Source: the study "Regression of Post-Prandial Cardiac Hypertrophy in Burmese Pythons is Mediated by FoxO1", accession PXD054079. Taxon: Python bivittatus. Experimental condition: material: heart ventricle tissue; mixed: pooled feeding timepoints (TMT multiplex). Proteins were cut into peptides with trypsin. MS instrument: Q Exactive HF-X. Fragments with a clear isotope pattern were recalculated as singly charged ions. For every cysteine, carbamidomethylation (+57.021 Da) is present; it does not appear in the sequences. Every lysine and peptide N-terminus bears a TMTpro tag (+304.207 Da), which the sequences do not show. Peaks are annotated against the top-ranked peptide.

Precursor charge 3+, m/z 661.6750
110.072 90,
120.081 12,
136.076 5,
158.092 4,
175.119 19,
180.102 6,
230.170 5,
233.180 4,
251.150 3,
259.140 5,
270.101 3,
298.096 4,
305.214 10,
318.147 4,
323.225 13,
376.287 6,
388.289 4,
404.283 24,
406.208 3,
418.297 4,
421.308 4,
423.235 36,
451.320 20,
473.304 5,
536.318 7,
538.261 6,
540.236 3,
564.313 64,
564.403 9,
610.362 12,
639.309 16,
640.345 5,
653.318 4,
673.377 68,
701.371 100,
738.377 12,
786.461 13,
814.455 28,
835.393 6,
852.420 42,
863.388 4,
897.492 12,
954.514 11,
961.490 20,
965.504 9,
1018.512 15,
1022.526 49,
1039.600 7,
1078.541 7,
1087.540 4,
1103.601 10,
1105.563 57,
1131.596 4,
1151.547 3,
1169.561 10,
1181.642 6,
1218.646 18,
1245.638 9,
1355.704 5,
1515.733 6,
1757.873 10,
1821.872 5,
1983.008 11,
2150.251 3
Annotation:
y1 175.119
y3 423.235
y4 538.261
y5 639.309
y6 738.377
y7 852.420
y8 965.504
y9 1022.526
y10 1169.561
b1 404.283
b2 564.313
b3 701.371
b4 814.455
b5 961.490
b6 1018.512
b7 1131.596
b8 1245.638
y1-NH3 158.092
y2-NH3 259.140
y3-NH3 406.208
y7-NH3 835.393
y10-CH4SO 1105.563
y10-H2O 1151.547
y11-CH4SO 1218.646
y12-CH4SO 1355.704
y13-CH4SO 1515.733
b5-CH4SO 897.492
b6-CH4SO 954.514
b8-CH4SO 1181.642
a1 376.287
a2 536.318
a3 673.377
a4 786.461
a7 1103.601
precursor-CH4SO(3+) 640.345
precursor 1983.008
int(HL) 251.150
int(CH-CO) 270.101
int(CH) 298.096
int(LM(ox)G) 318.147
H immonium 110.072
F immonium 120.081
whole tag 305.214
Candidate peptides:
1. VCHLM(ox)GINVTDFTR [very strong]
Molecular formula: C79[13C]7H140N22[15N]2O25S2 | Precursor error: -0.3 ppm | Matched intensity: 86% | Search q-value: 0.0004 | Protein match: Myosin-11 isoform X1 (MYH11, A0A9F5IT46) | Species: Python bivittatus | Order not shown by the fragments: F12-T13